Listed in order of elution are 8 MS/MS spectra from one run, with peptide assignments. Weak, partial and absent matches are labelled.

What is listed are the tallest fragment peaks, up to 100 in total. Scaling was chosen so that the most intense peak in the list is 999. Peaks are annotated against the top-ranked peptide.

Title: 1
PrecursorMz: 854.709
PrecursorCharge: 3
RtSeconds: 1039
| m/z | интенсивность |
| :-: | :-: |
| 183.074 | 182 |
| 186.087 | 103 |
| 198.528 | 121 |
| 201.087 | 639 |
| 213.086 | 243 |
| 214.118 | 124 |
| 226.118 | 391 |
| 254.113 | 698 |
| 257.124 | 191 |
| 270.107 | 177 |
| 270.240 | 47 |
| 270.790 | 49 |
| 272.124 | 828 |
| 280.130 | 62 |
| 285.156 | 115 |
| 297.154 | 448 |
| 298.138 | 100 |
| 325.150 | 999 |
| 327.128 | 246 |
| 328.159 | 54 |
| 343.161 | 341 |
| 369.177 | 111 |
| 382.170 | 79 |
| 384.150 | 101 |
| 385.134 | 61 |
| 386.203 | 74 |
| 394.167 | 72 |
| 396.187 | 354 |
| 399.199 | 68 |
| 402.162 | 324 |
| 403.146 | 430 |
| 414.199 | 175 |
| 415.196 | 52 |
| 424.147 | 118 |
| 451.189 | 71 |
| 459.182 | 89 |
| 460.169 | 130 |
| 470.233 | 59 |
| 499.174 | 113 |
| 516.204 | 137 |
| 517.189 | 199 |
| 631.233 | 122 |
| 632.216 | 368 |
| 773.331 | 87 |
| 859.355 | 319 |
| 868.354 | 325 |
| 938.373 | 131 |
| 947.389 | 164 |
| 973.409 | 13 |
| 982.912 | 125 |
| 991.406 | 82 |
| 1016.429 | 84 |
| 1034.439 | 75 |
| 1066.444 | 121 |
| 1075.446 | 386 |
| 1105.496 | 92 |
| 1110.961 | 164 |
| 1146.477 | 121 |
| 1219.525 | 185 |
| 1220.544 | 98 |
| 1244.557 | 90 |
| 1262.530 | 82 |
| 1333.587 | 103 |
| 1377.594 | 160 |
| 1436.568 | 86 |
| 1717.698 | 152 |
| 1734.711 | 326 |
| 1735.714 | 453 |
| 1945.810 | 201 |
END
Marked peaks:
| m/z | ion |
|---|---|
| 325.15 | b4-H2O |
| 272.12 | b3 |
| 254.11 | b3-H2O |
| 201.09 | b2 |
| 396.19 | b5-H2O |
| 343.16 | b4 |
| 402.16 | y4 |
| 327.13 | internal N(+0.98)GGP |
| 213.09 | internal PD |
| 1945.81 | y20-H2O |
| 257.12 | internal AGQ |
| 183.07 | b2-H2O |
| 270.11 | internal GPD |
| 414.20 | b5 |
| 1717.70 | y17-NH3 |
| 516.20 | y6 |
| 214.12 | internal AAA |
| 631.23 | y7 |
| 1066.44 | y22-NH3++ |
| 285.16 | internal AAAA |
| 499.17 | y6-NH3 |
| 186.09 | internal GQ |
| 384.15 | y4-H2O |
| 459.18 | y5 |
| 386.20 | a5 |
| 385.13 | y4-NH3 |
| 328.16 | internal AAGQ |
| 973.41 | y20-H2O++ |
First choice: EAAAAGQAGTPTTSHSHQDIN(+0.98)GGPDGN (85%)

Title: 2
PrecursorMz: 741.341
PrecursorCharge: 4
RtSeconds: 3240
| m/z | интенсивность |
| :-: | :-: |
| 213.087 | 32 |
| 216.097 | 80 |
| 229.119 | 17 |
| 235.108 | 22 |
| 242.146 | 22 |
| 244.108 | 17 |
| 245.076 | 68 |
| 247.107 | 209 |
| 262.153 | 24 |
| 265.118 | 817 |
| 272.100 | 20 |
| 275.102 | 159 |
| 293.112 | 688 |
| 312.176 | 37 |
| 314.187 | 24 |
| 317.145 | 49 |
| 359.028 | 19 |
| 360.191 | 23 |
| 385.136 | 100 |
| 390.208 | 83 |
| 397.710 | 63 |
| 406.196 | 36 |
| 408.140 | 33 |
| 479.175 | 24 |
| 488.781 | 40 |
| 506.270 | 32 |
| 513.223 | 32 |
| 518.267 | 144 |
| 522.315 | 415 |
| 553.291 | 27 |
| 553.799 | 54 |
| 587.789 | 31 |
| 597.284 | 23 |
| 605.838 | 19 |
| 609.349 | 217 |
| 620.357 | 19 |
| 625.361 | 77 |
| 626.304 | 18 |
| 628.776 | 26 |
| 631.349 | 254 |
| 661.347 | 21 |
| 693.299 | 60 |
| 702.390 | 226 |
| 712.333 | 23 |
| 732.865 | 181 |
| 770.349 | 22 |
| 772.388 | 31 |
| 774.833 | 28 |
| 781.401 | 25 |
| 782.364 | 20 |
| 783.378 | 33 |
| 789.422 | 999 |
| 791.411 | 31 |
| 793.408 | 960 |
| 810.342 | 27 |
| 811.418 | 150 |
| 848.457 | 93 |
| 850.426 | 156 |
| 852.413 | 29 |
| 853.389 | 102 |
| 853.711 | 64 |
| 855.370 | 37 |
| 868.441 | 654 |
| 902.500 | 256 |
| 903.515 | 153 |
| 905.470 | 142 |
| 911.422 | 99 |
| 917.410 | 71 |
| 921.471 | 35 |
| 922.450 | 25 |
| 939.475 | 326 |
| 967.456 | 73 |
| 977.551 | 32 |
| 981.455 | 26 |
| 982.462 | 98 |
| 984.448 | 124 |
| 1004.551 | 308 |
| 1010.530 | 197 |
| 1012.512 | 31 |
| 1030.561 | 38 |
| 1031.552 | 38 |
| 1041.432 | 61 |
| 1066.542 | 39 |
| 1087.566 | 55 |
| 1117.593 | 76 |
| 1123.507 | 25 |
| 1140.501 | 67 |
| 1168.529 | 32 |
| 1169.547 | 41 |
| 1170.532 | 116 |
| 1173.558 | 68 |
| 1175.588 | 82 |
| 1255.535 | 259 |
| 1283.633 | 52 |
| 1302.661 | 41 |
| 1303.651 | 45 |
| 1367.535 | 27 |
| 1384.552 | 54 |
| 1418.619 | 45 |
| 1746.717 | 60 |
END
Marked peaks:
| m/z | ion |
|---|---|
| 793.41 | y6-H2O |
| 265.12 | a2 |
| 293.11 | b2 |
| 868.44 | y7 |
| 522.32 | y4 |
| 939.48 | y8 |
| 609.35 | y5 |
| 275.10 | b2-H2O |
| 850.43 | y7-H2O |
| 811.42 | y6 |
| 385.14 | internal PDGD |
| 245.08 | internal DE |
| 312.18 | y2 |
| 406.20 | b3 |
| 921.47 | y8-H2O |
| 408.14 | internal DEY |
| 213.09 | internal PD |
| 922.45 | y8-NH3 |
| 479.18 | internal DEYA |
| 235.11 | internal YA |
| 782.36 | y21+++ |
| 229.12 | internal LD |
First choice: EYIPDGDKLDNEGVDEYAAGW(+15.99)SPLHR (40%)

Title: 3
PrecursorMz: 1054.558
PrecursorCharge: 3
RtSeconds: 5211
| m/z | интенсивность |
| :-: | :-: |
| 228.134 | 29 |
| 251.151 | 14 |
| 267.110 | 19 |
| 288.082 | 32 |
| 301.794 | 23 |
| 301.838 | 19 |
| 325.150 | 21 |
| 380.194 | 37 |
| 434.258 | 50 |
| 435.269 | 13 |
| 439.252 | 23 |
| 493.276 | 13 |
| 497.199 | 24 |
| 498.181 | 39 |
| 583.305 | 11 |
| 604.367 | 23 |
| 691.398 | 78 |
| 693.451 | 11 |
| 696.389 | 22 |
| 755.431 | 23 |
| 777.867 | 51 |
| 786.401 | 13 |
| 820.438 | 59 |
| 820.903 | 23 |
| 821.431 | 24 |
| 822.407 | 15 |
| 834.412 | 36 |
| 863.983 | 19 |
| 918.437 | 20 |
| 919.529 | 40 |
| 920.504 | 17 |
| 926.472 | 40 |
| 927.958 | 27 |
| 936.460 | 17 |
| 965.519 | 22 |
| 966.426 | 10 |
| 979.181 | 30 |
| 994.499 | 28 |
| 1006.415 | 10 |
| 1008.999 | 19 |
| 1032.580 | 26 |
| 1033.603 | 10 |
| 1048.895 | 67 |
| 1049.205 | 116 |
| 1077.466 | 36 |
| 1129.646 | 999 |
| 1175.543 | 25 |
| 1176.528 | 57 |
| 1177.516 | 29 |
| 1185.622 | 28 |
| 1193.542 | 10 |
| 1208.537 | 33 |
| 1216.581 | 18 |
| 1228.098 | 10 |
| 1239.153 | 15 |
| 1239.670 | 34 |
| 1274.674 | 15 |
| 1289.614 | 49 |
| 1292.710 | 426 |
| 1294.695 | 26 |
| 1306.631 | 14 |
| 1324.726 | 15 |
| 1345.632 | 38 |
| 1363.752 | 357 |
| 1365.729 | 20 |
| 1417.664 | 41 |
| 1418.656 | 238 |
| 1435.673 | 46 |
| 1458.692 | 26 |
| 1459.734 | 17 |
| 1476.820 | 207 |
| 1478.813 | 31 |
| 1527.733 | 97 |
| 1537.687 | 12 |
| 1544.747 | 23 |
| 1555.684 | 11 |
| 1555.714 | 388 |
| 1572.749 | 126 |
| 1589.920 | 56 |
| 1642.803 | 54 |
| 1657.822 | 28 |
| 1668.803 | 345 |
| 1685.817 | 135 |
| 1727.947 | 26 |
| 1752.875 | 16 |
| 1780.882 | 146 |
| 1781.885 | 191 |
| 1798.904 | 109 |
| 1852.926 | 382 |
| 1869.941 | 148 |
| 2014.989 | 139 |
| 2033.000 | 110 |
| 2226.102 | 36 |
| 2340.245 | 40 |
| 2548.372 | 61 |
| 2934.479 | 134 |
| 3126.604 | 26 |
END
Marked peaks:
| m/z | ion |
|---|---|
| 1129.65 | y11 |
| 1292.71 | y12 |
| 1555.71 | b15-NH3 |
| 1852.93 | b18-NH3 |
| 1363.75 | y13 |
| 1668.80 | b16-NH3 |
| 1418.66 | b14-NH3 |
| 1476.82 | y14 |
| 1781.89 | b17-NH3 |
| 1869.94 | b18 |
| 1780.88 | b17-H2O |
| 2014.99 | b19-H2O |
| 1685.82 | b16 |
| 2934.48 | y28 |
| 1572.75 | b15 |
| 2033.00 | b19 |
| 1798.90 | b17 |
| 691.40 | y7 |
| 1048.90 | precursor-NH3+++ |
| 2548.37 | y24 |
| 820.44 | y8 |
| 1176.53 | b12-NH3 |
| 1589.92 | y15 |
| 777.87 | b15-H2O++ |
| 434.26 | y4 |
| 1289.61 | b13-NH3 |
| 1435.67 | b14 |
| 1417.66 | b14-H2O |
| 2340.25 | y22 |
| 926.47 | b18-H2O++ |
| 498.18 | b5-NH3 |
| 380.19 | internal IEH |
| 2226.10 | b21-NH3 |
| 834.41 | b16-H2O++ |
| 1077.47 | b11-NH3 |
| 288.08 | internal N(+0.98)GD |
| 228.13 | b2 |
| 1657.82 | a16 |
| 1032.58 | y10 |
| 1175.54 | b12-H2O |
| 497.20 | b5-H2O |
| 604.37 | y6 |
| 439.25 | internal PIVE |
| 1544.75 | a15 |
| 325.15 | b3-H2O |
| 863.98 | y16++ |
| 267.11 | internal EH |
| 1239.15 | y23++ |
| 1274.67 | y24++ |
| 1306.63 | b13 |
| 251.15 | internal HL |
| 435.27 | internal HLLA |
| 493.28 | internal IEHL |
| 583.31 | internal PIVESG |
| 1006.42 | b10-NH3 |
| 1193.54 | b12 |
First choice: QVN(+0.98)GDVAHNSAVIEHLLAYPIVESGISTVK (95%)

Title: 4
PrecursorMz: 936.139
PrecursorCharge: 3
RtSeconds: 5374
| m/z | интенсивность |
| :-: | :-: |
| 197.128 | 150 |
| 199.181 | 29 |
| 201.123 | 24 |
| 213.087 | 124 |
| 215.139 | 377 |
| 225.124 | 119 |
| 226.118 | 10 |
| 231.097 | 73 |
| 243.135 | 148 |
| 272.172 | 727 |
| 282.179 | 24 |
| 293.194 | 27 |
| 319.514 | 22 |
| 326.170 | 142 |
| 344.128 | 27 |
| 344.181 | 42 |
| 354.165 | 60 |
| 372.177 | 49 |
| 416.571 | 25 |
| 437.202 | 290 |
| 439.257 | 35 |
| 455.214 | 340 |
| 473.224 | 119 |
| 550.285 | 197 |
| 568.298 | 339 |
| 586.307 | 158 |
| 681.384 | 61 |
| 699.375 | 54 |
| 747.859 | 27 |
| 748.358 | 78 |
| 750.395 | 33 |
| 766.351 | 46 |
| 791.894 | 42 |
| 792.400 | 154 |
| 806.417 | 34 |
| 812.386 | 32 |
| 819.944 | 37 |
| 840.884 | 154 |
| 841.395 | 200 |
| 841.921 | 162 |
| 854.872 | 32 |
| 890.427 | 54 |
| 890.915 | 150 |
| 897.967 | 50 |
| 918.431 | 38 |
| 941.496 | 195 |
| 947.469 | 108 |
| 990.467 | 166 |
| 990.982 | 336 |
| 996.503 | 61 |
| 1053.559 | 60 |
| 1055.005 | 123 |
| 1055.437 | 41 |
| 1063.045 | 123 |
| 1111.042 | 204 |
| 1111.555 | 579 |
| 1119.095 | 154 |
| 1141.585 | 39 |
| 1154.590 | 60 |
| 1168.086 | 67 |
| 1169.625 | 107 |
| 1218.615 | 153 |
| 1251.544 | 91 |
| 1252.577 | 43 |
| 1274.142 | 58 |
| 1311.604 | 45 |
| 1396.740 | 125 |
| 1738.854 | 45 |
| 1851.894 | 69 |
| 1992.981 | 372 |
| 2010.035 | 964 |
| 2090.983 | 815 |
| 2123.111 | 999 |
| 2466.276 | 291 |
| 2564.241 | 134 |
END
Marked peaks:
| m/z | ion |
|---|---|
| 2123.11 | y21-H3PO4 |
| 2010.04 | y20-H3PO4 |
| 2090.98 | y20-NH3 |
| 272.17 | y2 |
| 215.14 | a2 |
| 455.21 | b4-H2O |
| 568.30 | b5-H2O |
| 2466.28 | y24-H3PO4 |
| 1111.04 | y21++ |
| 941.50 | y19-H3PO4++ |
| 990.47 | y19++ |
| 586.31 | b5 |
| 840.88 | y16++ |
| 1119.10 | b22-NH3++ |
| 197.13 | internal PV |
| 243.14 | b2 |
| 2564.24 | y24 |
| 1396.74 | y14-H3PO4 |
| 213.09 | internal ET-H2O |
| 225.12 | b2-H2O |
| 473.22 | b4 |
| 231.10 | internal ET |
| 681.38 | b6-H2O |
| 354.17 | b3-H2O |
| 1274.14 | y24-NH3++ |
| 890.43 | y17++ |
| 897.97 | y18-H3PO4++ |
| 372.18 | b3 |
| 791.89 | y16-H3PO4++ |
| 344.18 | a3 |
| 1055.44 | y10 |
| 812.39 | y15++ |
| 747.86 | y14++ |
| 201.12 | internal SL |
First choice: EIETLIQSLVGESRPVSVSTGANS(+79.97)PR (55%) or EIETLIQSLVGESRPVSVS(+79.97)TGANSPR (25%) or EIETLIQSLVGESRPVS(+79.97)VSTGANSPR (10%) or EIETLIQSLVGESRPVSVST(+79.97)GANSPR (5%)
The peaks do not settle the modification site.

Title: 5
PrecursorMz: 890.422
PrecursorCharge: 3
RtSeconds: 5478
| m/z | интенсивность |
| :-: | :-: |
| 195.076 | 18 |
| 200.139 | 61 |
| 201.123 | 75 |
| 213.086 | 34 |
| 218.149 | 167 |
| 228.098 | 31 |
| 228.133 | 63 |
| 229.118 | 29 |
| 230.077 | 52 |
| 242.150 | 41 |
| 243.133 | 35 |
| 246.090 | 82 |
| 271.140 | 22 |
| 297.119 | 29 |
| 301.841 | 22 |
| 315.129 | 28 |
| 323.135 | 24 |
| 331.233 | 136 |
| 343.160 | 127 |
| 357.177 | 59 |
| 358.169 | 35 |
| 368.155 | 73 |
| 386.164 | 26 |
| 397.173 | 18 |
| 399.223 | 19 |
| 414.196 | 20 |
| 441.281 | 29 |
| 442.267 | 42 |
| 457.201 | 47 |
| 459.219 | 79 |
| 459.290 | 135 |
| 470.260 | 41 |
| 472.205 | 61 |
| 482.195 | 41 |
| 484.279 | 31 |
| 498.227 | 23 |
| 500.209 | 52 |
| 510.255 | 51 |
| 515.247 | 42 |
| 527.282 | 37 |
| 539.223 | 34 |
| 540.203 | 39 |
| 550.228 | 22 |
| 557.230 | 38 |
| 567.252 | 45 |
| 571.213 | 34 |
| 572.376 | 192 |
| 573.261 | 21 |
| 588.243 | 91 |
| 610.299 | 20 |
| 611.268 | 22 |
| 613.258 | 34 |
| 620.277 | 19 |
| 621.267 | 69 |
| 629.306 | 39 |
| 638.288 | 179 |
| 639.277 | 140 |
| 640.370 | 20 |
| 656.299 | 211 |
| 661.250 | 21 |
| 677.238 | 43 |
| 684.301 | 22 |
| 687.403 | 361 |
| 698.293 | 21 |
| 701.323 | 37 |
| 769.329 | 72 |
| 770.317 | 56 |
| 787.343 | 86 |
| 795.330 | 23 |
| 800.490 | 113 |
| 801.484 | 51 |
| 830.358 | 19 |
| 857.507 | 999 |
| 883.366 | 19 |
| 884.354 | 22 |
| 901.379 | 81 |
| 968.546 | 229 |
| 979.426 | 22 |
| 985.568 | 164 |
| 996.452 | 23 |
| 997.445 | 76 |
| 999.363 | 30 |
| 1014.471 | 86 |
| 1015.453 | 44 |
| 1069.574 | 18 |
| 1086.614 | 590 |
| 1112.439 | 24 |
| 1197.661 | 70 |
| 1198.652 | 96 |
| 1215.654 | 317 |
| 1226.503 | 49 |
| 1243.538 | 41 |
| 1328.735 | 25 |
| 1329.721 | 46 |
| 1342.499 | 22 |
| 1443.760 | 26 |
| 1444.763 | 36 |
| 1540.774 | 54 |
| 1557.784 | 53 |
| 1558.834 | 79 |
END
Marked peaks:
| m/z | ion |
|---|---|
| 857.51 | y8 |
| 1086.61 | y10 |
| 687.40 | y6 |
| 1215.65 | y11 |
| 968.55 | y9-NH3 |
| 656.30 | b8-H3PO4 |
| 572.38 | y5 |
| 218.15 | y2 |
| 985.57 | y9 |
| 331.23 | y3 |
| 459.29 | y4 |
| 343.16 | internal IND |
| 800.49 | y7 |
| 1014.47 | b11-H3PO4 |
| 787.34 | b9-H3PO4 |
| 246.09 | internal MN |
| 901.38 | b10-H3PO4 |
| 201.12 | y2-NH3 |
| 1197.66 | y11-H2O |
| 228.13 | internal NI |
| 200.14 | y2-H2O |
| 472.21 | internal NDLE |
| 357.18 | internal DLQ |
| 1540.77 | y14-NH3 |
| 230.08 | internal ND |
| 500.21 | b6-H3PO4 |
| 1226.50 | b12 |
| 457.20 | internal NIND |
| 442.27 | y4-NH3 |
| 242.15 | internal LQ |
| 470.26 | internal IDLQ |
| 1243.54 | b13-H3PO4 |
| 557.23 | b7-H3PO4 |
| 1444.76 | y13 isotope |
| 243.13 | internal LE |
| 484.28 | y9-H2O++ |
| 228.10 | b3-H2O |
| 999.36 | b10 |
| 229.12 | internal DL |
| 441.28 | y4-H2O |
| 315.13 | b4-H3PO4 |
| 1443.76 | y13 |
| 386.16 | b5-H3PO4 |
| 1328.74 | y12 |
| 1112.44 | b11 |
| 271.14 | internal NGV |
| 414.20 | internal QGID |
| 399.22 | internal GIDL |
| 1069.57 | y10-NH3 |
First choice: ASSS(+79.97)ANGVMNINDLETQGIDLQIAK (40%) or ASS(+79.97)SANGVMNINDLETQGIDLQIAK (30%) or AS(+79.97)SSANGVMNINDLETQGIDLQIAK (25%)
The peaks do not settle the modification site.

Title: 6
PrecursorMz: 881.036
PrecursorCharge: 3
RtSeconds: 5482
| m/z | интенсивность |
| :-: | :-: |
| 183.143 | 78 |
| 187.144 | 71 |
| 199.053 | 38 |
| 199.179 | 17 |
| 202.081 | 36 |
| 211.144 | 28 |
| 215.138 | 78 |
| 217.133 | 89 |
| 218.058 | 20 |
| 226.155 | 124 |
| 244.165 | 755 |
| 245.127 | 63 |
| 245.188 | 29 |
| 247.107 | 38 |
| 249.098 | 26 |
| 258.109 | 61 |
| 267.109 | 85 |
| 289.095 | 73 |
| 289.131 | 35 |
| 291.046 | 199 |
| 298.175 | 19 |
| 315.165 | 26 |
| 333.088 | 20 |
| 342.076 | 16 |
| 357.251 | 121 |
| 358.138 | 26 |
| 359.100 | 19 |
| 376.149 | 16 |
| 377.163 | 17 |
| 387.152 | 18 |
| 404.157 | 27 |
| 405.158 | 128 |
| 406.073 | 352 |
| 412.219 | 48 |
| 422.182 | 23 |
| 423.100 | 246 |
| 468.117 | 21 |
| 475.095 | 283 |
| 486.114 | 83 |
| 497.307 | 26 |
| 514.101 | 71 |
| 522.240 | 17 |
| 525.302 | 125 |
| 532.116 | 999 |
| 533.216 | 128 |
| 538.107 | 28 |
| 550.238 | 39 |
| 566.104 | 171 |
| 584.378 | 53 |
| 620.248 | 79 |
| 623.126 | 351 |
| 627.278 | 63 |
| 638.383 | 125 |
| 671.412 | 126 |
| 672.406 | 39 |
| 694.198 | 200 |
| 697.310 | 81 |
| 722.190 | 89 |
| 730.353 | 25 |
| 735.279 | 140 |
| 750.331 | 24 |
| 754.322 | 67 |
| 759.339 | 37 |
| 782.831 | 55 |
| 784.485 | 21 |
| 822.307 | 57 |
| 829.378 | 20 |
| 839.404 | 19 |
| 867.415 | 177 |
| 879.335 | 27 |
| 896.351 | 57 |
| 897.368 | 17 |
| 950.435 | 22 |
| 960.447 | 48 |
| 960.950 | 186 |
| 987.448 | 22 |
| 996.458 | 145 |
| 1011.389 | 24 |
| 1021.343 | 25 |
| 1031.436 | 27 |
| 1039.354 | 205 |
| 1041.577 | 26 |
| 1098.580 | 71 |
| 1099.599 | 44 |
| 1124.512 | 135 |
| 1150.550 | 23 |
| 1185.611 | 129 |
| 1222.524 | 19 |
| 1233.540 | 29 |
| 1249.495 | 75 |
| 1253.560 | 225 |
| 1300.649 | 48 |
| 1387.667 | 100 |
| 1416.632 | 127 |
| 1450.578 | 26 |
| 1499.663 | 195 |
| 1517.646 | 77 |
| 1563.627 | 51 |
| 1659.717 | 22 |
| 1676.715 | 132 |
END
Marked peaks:
| m/z | ion |
|---|---|
| 244.17 | y2 |
| 406.07 | b3 |
| 623.13 | b5 |
| 423.10 | internal M(+15.99)DC(+57.02) |
| 694.20 | a6 |
| 291.05 | b2 |
| 566.10 | b4 |
| 735.28 | internal PFC(+57.02)QSD |
| 1185.61 | y11 |
| 405.16 | internal PFC(+57.02) |
| 533.22 | internal PFC(+57.02)Q |
| 671.41 | y6 |
| 525.30 | internal PISNI |
| 638.38 | internal PISNII |
| 226.16 | y2-H2O |
| 357.25 | y3 |
| 1387.67 | y13 |
| 722.19 | b6 |
| 620.25 | internal PFC(+57.02)QS |
| 1098.58 | y10 |
| 584.38 | y5 |
| 960.45 | y17++ |
| 1300.65 | y12 |
| 412.22 | internal PISN |
| 538.11 | a4 |
| 1041.58 | y9 |
| 315.17 | internal ISN |
| 784.49 | y7 |
| 333.09 | internal DC(+57.02)G |
| 829.38 | y15-H2O++ |
| 298.18 | internal PIS |
| 342.08 | b3-CH4SO |
First choice: C(+39.99)M(+15.99)DC(+57.02)GVPFC(+57.02)QSDSGC(+57.02)PISNIIPK (90%)

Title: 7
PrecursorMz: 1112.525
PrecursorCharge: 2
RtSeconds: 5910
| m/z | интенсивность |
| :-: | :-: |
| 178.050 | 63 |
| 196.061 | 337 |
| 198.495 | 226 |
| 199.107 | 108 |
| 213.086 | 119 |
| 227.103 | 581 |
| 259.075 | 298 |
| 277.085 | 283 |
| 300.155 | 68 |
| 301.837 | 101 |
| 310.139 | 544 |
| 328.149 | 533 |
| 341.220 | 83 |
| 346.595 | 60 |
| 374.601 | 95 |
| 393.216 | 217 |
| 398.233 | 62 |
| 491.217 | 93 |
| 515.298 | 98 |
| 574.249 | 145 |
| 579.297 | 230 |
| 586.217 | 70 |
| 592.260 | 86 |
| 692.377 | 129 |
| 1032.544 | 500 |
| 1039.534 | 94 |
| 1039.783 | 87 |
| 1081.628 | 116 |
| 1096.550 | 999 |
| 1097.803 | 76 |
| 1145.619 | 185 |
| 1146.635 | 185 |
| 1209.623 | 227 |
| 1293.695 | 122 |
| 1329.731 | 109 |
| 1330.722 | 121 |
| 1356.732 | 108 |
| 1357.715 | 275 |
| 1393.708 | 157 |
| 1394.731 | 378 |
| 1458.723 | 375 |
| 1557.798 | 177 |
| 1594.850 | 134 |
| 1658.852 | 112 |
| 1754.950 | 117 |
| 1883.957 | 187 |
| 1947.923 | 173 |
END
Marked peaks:
| m/z | ion |
|---|---|
| 1096.55 | y9 |
| 310.14 | b3-CH4SO |
| 328.15 | internal PET |
| 259.08 | b2-H2O |
| 277.09 | b2 |
| 1209.62 | y10 |
| 1947.92 | y16 |
| 213.09 | b2-CH4SO |
| 1356.73 | y11 |
| 1039.53 | y8 |
| 592.26 | internal PETYT |
| 586.22 | b5-H2O |
First choice: EM(+15.99)PETYTFLGSLMLWM(+31.99)VK (20%) or EM(+15.99)PETYTFLGSLM(+31.99)LWMVK (15%)
The peaks do not settle the modification site.

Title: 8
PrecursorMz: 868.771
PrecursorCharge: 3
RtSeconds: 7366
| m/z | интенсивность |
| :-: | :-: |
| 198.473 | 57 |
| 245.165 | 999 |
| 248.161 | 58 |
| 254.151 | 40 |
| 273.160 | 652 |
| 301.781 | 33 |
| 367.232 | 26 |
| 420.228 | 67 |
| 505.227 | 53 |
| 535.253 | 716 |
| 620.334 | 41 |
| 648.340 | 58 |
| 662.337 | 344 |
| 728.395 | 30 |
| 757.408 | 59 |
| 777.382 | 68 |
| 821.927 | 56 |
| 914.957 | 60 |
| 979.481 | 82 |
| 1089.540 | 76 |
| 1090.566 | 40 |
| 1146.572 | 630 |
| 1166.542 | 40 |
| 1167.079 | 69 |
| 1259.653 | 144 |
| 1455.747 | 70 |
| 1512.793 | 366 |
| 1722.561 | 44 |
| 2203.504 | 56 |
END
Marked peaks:
| m/z | ion |
|---|---|
| 245.17 | a2 |
| 535.25 | b4 |
| 273.16 | b2 |
| 1146.57 | y11 |
| 1512.79 | y15 |
| 662.34 | y6 |
| 1259.65 | y12 |
| 777.38 | b6 |
| 420.23 | b3 |
| 648.34 | b5 |
| 248.16 | y2 |
| 505.23 | internal FDIE |
| 254.15 | internal GPV |
| 728.40 | y14++ |
| 367.23 | internal GPVL |
First choice: (+26.02)-VFFDIEWEGPVLGANNKPTSETK (90%)

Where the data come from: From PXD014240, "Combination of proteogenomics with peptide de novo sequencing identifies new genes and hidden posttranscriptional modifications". The sample material stems from Sordaria macrospora. The sample: strain: R19027 (wild type); genotype: wild type; genome: PRJNA391581; material: mycelium; time: 7 days; medium: BMM liquid medium; method: trypsin digestion, pH 8. Enzymatic digestion was performed using trypsin.